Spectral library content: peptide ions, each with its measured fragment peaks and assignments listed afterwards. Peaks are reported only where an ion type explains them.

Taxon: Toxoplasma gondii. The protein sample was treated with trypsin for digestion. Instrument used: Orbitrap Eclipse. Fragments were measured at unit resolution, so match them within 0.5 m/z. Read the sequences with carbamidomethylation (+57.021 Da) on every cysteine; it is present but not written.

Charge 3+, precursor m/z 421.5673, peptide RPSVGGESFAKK
120.06 (235) immonium F
226.22 (34) a2
247.13 (448) y4++
249.26 (239) b5++
480.36 (22) b5-NH3
497.37 (999) b5
498.41 (219) b5 isotope
Posterior probability: 90%